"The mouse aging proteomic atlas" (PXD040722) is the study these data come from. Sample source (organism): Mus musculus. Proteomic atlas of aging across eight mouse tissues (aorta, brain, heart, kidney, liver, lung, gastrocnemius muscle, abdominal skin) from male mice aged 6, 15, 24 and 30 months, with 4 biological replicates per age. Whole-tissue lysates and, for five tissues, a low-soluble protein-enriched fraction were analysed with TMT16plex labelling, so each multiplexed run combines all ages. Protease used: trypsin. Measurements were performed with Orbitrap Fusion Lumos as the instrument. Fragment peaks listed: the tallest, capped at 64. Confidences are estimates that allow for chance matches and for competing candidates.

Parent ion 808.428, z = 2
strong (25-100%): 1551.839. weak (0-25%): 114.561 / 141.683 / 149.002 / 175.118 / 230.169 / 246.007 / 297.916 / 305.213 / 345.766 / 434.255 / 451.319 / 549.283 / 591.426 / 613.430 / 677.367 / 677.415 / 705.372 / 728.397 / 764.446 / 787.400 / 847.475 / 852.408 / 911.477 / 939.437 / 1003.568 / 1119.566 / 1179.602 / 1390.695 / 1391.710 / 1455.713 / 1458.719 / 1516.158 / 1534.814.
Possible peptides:
1) (+304.21)-EDGVM(+15.99)SPEK(+304.21) [high, 99%]
Mods: a TMTpro tag on the N-terminus, oxidation on M5 and a TMTpro tag on K9 | Formula: C56[13C]14H116N12[15N]4O24S | Share of listed intensity explained: 34% | Cleavages seen: 6 of 8 | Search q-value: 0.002 | Taxon: Mus musculus | Observed mass: 1614.841 Da | Order not shown by the fragments: G3-V4, P7-E8
Peaks accounted for:
451.319 y1
677.415 y3
764.446 y4
911.477 y5
434.255 b1
549.283 b2
705.372 b4
852.408 b5
939.437 b6
1003.568 y7-CH4SO
305.213 cleaved tag